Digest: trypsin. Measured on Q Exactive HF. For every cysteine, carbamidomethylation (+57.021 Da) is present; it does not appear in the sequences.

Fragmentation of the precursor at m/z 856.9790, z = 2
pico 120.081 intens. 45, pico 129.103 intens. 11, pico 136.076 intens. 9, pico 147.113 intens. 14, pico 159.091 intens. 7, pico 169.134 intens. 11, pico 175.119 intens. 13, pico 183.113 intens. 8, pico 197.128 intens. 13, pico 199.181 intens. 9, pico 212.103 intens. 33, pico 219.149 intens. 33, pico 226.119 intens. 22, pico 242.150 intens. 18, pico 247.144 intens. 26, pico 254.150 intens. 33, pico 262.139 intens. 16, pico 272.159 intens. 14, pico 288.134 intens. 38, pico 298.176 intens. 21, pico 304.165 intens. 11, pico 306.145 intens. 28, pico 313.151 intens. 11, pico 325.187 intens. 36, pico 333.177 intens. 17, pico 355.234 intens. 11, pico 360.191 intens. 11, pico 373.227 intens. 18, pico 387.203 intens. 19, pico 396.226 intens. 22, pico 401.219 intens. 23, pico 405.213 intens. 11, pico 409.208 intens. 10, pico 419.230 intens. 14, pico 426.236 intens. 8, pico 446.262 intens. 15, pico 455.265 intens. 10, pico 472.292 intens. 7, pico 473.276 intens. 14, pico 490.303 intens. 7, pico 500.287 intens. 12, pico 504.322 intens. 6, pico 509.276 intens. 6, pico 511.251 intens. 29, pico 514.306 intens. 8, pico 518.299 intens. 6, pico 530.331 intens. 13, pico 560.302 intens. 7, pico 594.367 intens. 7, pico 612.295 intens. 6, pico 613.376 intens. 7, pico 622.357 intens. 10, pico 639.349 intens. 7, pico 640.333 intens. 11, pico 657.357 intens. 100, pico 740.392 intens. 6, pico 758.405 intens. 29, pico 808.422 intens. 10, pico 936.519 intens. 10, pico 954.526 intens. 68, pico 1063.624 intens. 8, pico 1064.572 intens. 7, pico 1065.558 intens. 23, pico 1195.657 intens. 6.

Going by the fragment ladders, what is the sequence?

Precursor record: m/z 856.9790 | charge 2+ | neutral mass 1711.943 Da.

y series | from C-terminus | start H2O + H+ (19.018):
y1 147.113: +128.095 = K
y2 262.139: +115.026 = D
y3 333.177: +71.038 = A
y4 446.262: +113.085 = L/I
y5 560.302: +114.040 = N
y6 657.357: +97.055 = P
y7 758.405: +101.048 = T
y9 954.526: +196.121 = a gap consistent with P + V
From the final y ion to the full peptide (MH+): 758.42 = a stretch that the mass alone does not identify

For the b series, read from the N-terminus and start from a proton (1.007):
b2 247.144: +246.137 = a gap consistent with F + V
b3 304.165: +57.021 = G
b4 405.213: +101.048 = T
b5 518.299: +113.086 = L/I

Given the precursor mass, the b ion at 518.299 and the y ion at 954.526 break bonds that are 241.13 apart: a gap consistent with L/I + Q

What the steps support is (246.137 Da)GTL(241.13 Da)(196.121 Da)TPNLADK; they leave the rest open. L stands for leucine or isoleucine, which have the same mass.

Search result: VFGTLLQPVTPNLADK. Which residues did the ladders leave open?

246.137 = VF (calculated 246.137)
241.13 = LQ (calculated 241.143)
196.121 = PV (calculated 196.121)
The peptide's calculated mass is 1711.951 Da.

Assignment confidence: confident, 99%
Explained peaks: 657.36 is y6; 954.53 is y9; 120.08 is Imm-F; 288.13 is int. FGT-H2O; 325.19 is int. QPV; 219.15 is a2; 254.15 is int. GTL-H2O; 212.10 is int. PN; 511.25 is int. PNLAD; 758.41 is y7; 306.15 is int. FGT; 247.14 is b2; 1065.56 is y10-NH3; 226.12 is int. QP; 396.23 is int. PNLA; 298.18 is int. PVT; 387.20 is b4-H2O; 242.15 is int. LQ; 333.18 is y3; 262.14 is y2; 446.26 is y4; 272.16 is int. GTL; 147.11 is y1; 419.23 is int. FGTL; 197.13 is int. PV; 500.29 is b5-H2O; 169.13 is int. PV-CO; 304.17 is b3; 129.10 is y1-H2O; 640.33 is y6-NH3; 313.15 is int. TPN; 405.21 is b4; 355.23 is int. LLQ; 936.52 is y9-H2O; 622.36 is int. PVTPNL; 426.24 is int. QPVT; 639.35 is y6-H2O; 490.30 is a5; 560.30 is y5; 613.38 is b6-H2O; 1064.57 is y10-H2O; 740.39 is y7-H2O; 518.30 is b5